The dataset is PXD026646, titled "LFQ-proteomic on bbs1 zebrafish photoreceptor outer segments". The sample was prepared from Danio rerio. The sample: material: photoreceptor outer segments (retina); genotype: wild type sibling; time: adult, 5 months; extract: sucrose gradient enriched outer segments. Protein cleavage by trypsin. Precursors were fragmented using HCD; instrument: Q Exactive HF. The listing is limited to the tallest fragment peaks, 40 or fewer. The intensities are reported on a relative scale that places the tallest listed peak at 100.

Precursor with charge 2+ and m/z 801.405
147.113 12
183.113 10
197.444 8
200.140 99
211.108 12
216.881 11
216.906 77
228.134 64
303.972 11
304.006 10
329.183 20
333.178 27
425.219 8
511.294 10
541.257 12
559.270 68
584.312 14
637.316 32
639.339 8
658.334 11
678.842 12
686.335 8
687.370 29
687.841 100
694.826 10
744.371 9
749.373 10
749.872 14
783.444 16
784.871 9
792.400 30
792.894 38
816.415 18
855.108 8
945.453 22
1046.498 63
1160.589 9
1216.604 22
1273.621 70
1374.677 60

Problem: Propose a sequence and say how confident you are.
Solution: NLTGGLTEEKPEGEK [very strong, 99%]

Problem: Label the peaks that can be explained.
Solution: {"y1": 147.113, "y3": 333.178, "y5": 559.270, "y6": 687.370, "y7": 816.415, "y8": 945.453, "y9": 1046.498, "y11": 1216.604, "y12": 1273.621, "y12++": 637.316, "y13": 1374.677, "y13++": 687.841, "b2": 228.134, "b3": 329.183, "y5-H2O": 541.257, "y13-H2O++": 678.842, "b2-NH3": 211.108, "b5-H2O": 425.219, "b7-H2O": 639.339, "a2": 200.140, "prec-H2O++": 792.400, "prec-NH3++": 792.894}